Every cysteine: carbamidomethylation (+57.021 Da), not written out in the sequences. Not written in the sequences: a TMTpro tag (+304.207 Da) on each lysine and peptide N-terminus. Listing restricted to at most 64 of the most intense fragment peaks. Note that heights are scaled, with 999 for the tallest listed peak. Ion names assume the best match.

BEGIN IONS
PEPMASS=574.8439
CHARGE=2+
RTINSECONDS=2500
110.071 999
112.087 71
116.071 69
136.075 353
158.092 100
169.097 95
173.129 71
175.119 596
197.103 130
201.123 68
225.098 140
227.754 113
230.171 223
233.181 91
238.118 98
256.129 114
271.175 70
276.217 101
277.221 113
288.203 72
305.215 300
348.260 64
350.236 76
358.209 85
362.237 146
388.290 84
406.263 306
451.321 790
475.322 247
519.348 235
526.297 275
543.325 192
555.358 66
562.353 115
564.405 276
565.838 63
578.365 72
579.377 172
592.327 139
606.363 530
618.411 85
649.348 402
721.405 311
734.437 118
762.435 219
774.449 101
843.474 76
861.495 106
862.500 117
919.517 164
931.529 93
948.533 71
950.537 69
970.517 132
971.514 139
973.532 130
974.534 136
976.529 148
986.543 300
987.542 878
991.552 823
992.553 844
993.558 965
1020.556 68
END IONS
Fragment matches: 175.119 [y1], 606.363 [b3], 305.215 [cleaved tag], 526.297 [y5-NH3], 475.322 [b2], 543.325 [y5], 362.237 [b1], 862.500 [b6 iso1], 861.495 [b6], 774.449 [b5], 158.092 [y1-NH3], 358.209 [y3-NH3], 843.474 [b6-H2O], 578.365 [a3], 288.203 [y2], 112.087 [R-NH3 immonium], 271.175 [y2-NH3], 565.838 [prec-H2O++]
Call: GLMPASLR (confident)
Modified residues: only the fixed ones
Calculated monoisotopic mass: 1147.6708 Da
Precursor error: +2.1 ppm
Bond coverage: 6 of 7
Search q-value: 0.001
Protein: Centrosomal protein of 112 kDa (CEP112, Q8N8E3)

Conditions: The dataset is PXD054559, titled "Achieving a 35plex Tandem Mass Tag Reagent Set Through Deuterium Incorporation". The biological material was derived from Homo sapiens. Recorded for this sample: material: cells. Cleavage enzyme: trypsin. The spectra were recorded with HCD fragmentation.